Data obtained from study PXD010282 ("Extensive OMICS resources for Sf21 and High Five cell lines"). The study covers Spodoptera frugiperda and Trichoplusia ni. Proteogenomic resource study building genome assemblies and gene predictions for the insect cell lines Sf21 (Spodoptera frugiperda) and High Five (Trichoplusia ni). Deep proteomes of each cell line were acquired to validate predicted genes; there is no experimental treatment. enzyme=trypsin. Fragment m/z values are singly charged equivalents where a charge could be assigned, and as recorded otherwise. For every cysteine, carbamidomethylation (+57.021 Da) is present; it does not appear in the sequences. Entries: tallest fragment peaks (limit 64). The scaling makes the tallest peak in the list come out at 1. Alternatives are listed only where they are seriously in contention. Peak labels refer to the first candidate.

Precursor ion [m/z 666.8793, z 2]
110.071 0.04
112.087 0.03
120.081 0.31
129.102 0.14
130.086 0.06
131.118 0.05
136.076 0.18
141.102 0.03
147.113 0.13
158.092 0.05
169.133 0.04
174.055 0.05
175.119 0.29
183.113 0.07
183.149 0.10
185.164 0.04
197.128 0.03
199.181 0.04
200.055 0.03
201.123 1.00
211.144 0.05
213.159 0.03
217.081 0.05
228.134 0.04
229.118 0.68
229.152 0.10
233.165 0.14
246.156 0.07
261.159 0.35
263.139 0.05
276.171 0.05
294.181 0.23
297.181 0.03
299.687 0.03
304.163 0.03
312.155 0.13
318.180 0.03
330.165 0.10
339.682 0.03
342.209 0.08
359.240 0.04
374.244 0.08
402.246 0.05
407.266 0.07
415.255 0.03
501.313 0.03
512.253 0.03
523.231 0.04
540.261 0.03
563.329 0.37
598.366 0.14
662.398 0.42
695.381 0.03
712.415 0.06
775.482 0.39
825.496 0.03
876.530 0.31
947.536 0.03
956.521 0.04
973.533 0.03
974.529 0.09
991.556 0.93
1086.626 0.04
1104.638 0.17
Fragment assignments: 112.087: imm R-NH3; 120.081: imm F; 158.092: y1-NH3; 175.119: y1; 185.164: internal IV-CO; 201.123: a2; 213.159: internal IV; 217.081: internal N[+0.9840]T; 229.118: b2; 233.165: internal FL-CO; 246.156: y2; 261.159: internal FL; 304.163: internal VGF; 312.155: internal LN[+0.9840]T-H2O; 318.180: internal GFL; 330.165: internal LN[+0.9840]T; 359.240: y3; 540.261: b5-H2O; 563.329: y5; 662.398: y6; 775.482: y7; 876.530: y8; 991.556: y9; 1086.626: y10-H2O; 1104.638: y10
Rank 1: DLLN[+0.9840]TIVGFLAR
Chance of being right: 99%
Chemical formula: C61H101N15O18
Theoretical neutral mass: 1331.7449 Da
Mass error: -0.6 ppm
Explained intensity: 71%
Cleavages seen: 9 of 11